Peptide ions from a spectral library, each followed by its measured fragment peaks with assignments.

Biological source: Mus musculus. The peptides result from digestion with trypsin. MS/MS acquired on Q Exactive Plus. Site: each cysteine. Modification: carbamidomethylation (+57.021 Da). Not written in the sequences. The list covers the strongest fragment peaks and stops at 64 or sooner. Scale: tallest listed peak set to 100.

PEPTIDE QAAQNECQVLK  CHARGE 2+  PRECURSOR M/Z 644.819
89.0712 7
101.0711 22 a1
129.1019 31 y1-H2O
130.0860 18 y1-NH3
136.0750 3
147.1122 50 y1
154.0971 8
155.0812 18
157.1333 18
172.1072 27 a2
175.1185 11
182.0917 13 b2-H2O
183.0759 12 b2-NH3
185.1279 44
200.1022 27 b2
201.0858 6
226.0818 3
226.1187 7
242.1856 8 y2-H2O
253.1297 3 b3-H2O
254.1129 15 b3-NH3
260.1961 53 y2
271.1392 24 b3
289.0965 11 internal CQ
297.1188 3
304.1602 27
314.1706 40
331.2324 35
357.2127 7
359.2639 10 y3
367.1979 4
381.1873 9 b4-H2O
385.2066 100
388.1644 6 internal CQV
392.6557 7
442.2653 9
453.2700 7
460.2750 28
470.2945 14 y4-NH3
479.1821 3
487.3242 8 y4
498.2950 15
500.7469 4 y8-H2O^2
506.2216 3
532.1809 4 internal QNEC
569.7336 3
603.7470 7
612.7502 24
624.2698 8 b6-H2O
625.2559 10 b6-NH3
631.2479 7
635.8151 31 precursor-H2O^2
647.3506 20 y5
776.3941 12 y6
784.3059 3 b7-H2O
873.4050 7 y7-NH3
890.4328 28 y7
912.3572 13 b8-H2O
921.3441 8
985.3301 3
1001.4674 16 y8-NH3
1011.4291 11 b9-H2O
1018.4896 10 y8
1089.5348 22 y9
Reliability: 0.99

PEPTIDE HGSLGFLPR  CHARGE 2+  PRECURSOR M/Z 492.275
70.0657 27 imm(P)
72.0813 20
74.0604 4
83.0607 2
84.0448 13
84.0812 12
86.0969 58 imm(L/I)
87.0445 11
87.0553 5
88.0396 4
89.0602 18
101.0712 6
102.0552 11
103.0392 25
105.0435 2
110.0715 100 imm(H)
112.0871 4 imm(R-NH3)
115.0867 2
120.0808 31 imm(F)
127.0500 5
129.0659 2
129.1022 14
130.0648 2
130.0856 5
131.0699 4
133.0857 21
136.0755 17
138.0659 5
143.1178 2
147.0650 4
147.1126 10
158.0921 4 y1-NH3
167.0925 6 a2
175.1187 15 y1
177.1116 5
195.0874 36 b2
197.1285 7
201.1232 6 internal SL
215.1386 7
231.1126 4
233.1655 2
249.1221 6
251.1017 4
255.1455 11 y2-NH3
259.1069 6
260.1961 4
264.1081 2 b3-H2O
272.1715 5 y2
276.1657 2
282.1194 6 b3
288.2028 2
338.1824 2
342.1430 4
385.2560 11 y3
395.6746 2
483.2679 12 precursor-H2O^2
565.3058 5
589.3447 12 y5
612.3799 2
702.4267 7 y6
741.4233 5
771.4532 4 y7-H2O
789.4637 17 y7
846.4817 40 y8
Reliability: 0.99

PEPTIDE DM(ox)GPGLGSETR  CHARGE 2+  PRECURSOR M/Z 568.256
84.0449 8 imm(E-H2O)
84.0812 12
86.0967 12 imm(L/I)
88.0397 2 a1
101.0709 4
102.0553 3 imm(E)
110.0716 8
115.0867 2
116.0706 2
120.0807 6
127.0865 5 internal GP-CO
129.1024 14
130.0858 3
136.0757 5
147.1123 7
154.0494 6
155.0817 10 internal GP
161.0923 8
171.0763 21
175.1192 21 y1
176.0374 2
177.1017 2
181.0606 9
182.0446 70
189.0872 3
199.0711 17 b2-CH4SO
212.1030 8 internal GPG
221.0576 5
228.0975 3
246.0430 18
256.0933 9 b3-CH4SO
259.1404 3 y2-NH3
260.1966 7
263.0694 32 b2
276.1662 23 y2
297.1914 11
318.1096 2
320.0898 12 b3
375.1287 9
405.2106 2 y3
408.7141 21 y8^2
428.2190 6 y9-H2O^2
437.2226 2 y9^2
457.2496 6
492.2402 10 y4
505.2373 2
516.1852 2
523.2490 6 b6-CH4SO
527.2502 4
536.2561 6 precursor-CH4SO^2
549.2617 83 y5
559.2574 5
575.3405 4
593.3053 2
629.3044 2
662.3466 14 y6
664.3400 3
676.3934 8
719.3676 25 y7
763.4156 2
816.4183 48 y8
855.4255 6 y9-H2O
856.4131 5 y9-NH3
873.4411 100 y9
Reliability: 0.99

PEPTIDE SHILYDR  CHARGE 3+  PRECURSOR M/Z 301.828
66.3050 3
69.0704 4
70.0657 8
72.0812 12
74.0606 3
84.0448 9
84.0811 9
86.0967 100 imm(L/I)
88.0396 4 imm(D)
97.0649 2
97.1014 12
102.0551 8
103.0390 5
110.0712 4 imm(H)
111.0807 2
115.0752 3
116.0706 4
120.0807 4
121.1010 4
123.0801 3
125.0596 4
129.1019 11
130.0860 5
136.0753 30 imm(Y)
143.1175 3
147.1125 9
155.0810 4
158.0915 4 y1-NH3
171.1126 2
173.1280 3
175.1186 33 y1
183.0984 2
187.1435 4
195.1011 2
197.1281 3
200.1386 5
201.1230 5
204.1329 4
207.0697 5
212.1397 4
215.1382 2
225.0972 20 b2
237.1124 2
240.1344 3
248.1609 2
249.1577 3
267.1225 3
273.1179 2 y2-NH3
284.1537 4
284.1852 7
285.1331 3
288.2019 17
290.1447 13 y2
338.1812 20 b3
355.1596 6
359.2383 3
374.2385 3
375.2325 3
399.2327 5
401.2858 5
402.2455 2
453.2077 10 y3
488.2810 3
489.2916 9
Reliability: 0.95